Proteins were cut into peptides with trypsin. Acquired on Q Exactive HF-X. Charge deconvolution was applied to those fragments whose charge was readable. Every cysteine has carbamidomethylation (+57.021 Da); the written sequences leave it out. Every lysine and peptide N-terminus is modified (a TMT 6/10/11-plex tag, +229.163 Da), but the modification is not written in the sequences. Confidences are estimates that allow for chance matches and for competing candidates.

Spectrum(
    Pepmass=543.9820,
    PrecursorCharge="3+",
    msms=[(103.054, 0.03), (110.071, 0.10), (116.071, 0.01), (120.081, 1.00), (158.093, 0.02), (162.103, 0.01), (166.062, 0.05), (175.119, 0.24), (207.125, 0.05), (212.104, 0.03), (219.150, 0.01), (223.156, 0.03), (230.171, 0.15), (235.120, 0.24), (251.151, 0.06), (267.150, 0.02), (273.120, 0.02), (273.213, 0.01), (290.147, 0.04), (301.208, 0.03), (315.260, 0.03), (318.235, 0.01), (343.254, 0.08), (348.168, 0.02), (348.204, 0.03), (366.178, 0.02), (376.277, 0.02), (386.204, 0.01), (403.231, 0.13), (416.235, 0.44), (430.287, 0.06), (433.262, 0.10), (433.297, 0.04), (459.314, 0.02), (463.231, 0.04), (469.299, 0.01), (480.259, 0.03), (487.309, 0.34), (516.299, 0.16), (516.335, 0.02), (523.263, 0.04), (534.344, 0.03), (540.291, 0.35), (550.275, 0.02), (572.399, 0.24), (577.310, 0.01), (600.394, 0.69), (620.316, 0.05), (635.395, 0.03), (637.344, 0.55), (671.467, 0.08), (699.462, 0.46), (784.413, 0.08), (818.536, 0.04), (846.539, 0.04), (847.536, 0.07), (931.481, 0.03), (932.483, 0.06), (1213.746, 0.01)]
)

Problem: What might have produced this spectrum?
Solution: {"LSGLVFFPHLDR": "very strong"}

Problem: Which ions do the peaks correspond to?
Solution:
| m/z | ion |
|---|---|
| 110.07 | immonium H |
| 120.08 | immonium F |
| 158.09 | y1-NH3 |
| 175.12 | y1 |
| 207.13 | internal PH-CO |
| 223.16 | internal HL-CO |
| 230.17 | cleaved tag |
| 235.12 | internal PH |
| 251.15 | internal HL |
| 273.12 | y2-NH3 |
| 290.15 | y2 |
| 315.26 | a1 |
| 343.25 | b1 |
| 348.20 | internal PHL |
| 366.18 | internal HLD |
| 386.20 | y3-NH3 |
| 403.23 | y3 |
| 430.29 | b2 |
| 459.31 | a3 |
| 463.23 | internal PHLD |
| 469.30 | b3-H2O |
| 487.31 | b3 |
| 523.26 | y4-NH3 |
| 540.29 | y4 |
| 572.40 | a4 |
| 600.39 | b4 |
| 620.32 | y5-NH3 |
| 637.34 | y5 |
| 671.47 | a5 |
| 699.46 | b5 |
| 784.41 | y6 |
| 818.54 | a6 |
| 846.54 | b6 |
| 931.48 | y7 |

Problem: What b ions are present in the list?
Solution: b1, b2, b3, b4, b5 and b6.

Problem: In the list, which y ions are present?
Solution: y1, y2, y3, y4, y5, y6 and y7.